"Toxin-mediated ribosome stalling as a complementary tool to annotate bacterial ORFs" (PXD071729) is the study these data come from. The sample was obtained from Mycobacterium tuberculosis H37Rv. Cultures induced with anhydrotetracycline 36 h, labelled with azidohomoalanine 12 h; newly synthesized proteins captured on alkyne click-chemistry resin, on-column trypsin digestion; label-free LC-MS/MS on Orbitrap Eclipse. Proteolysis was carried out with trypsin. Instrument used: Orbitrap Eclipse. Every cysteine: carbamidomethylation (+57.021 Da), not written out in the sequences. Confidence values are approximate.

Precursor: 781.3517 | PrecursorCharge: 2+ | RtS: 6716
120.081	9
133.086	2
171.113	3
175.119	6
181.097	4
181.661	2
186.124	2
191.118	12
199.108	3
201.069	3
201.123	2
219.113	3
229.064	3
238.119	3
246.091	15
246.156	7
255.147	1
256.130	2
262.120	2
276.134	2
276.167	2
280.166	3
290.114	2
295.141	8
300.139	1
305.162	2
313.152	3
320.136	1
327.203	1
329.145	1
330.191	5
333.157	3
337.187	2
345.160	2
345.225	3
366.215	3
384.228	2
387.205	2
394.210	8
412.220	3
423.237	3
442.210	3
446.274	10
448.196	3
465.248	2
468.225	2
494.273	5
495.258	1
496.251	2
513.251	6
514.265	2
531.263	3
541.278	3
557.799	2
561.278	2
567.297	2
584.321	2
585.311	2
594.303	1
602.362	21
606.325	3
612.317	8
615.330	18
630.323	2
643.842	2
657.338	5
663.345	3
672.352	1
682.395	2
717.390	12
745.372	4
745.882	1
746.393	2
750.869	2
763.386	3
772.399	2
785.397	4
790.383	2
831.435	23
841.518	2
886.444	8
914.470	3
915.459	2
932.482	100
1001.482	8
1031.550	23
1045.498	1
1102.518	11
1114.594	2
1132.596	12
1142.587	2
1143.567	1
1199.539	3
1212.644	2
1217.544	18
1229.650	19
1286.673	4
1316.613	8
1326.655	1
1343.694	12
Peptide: MNVDTDTQYAFTR
Confidence: firm, 99%
Lower-ranked matches: none in contention
Mods: none
Elemental formula: C66H100N18O24S
Bonds covered: 10 of 12
Species: Mycobacterium tuberculosis
Precursor neutral mass: 1560.689 Da
Interpreted peaks: 120.081 -> F immonium | 175.119 -> y1 | 229.064 -> b2-NH3 | 246.091 -> b2 | 276.167 -> y2 | 345.160 -> b3 | 423.237 -> y3 | 494.273 -> y4 | 657.338 -> y5 | 785.397 -> y6 | 886.444 -> y7 | 1102.518 -> y9 | 1199.539 -> y10-H2O | 1217.544 -> y10 | 1316.613 -> y11